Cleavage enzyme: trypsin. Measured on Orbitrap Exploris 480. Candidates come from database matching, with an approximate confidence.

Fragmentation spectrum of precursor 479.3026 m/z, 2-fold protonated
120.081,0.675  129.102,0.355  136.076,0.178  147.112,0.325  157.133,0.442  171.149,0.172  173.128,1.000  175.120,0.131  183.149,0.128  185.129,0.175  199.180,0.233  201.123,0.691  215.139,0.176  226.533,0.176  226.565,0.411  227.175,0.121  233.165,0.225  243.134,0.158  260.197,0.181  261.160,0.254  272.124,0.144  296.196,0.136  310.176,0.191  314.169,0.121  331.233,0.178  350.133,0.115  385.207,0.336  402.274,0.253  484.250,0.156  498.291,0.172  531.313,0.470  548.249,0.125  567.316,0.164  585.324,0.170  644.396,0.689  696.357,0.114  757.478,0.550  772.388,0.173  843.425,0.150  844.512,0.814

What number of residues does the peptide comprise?
Peptide length = 9 residues.

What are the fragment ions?
y(1) = 147.11; y(2) = 260.20; y(3) = 331.23; y(4) = 402.27; y(5) = 531.31; y(6) = 644.40; y(7) = 757.48; y(8) = 844.51; b(2) = 201.12; y(1)-H2O = 129.10; b(3)-H2O = 296.20; a(2) = 173.13; int. AI-CO = 157.13; int. AI = 185.13; int. II-CO = 199.18; int. IE-CO = 215.14; int. II = 227.18; int. IE = 243.13; int. EAA = 272.12; int. IEA = 314.17; int. IEAA = 385.21

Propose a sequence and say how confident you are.
ISIIEAAIK [0.99]

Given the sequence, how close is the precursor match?
The m/z calculates to 479.3026, so the error is 0.0 ppm.

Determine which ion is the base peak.
For m/z 173.128, the assignment is a(2): the first 2 residues (IS), charge 1+, minus CO.

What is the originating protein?
Nicotinate-nucleotide--dimethylbenzimidazole phosphoribosyltransferase (cobT, H9UE14), residues 319 to 327.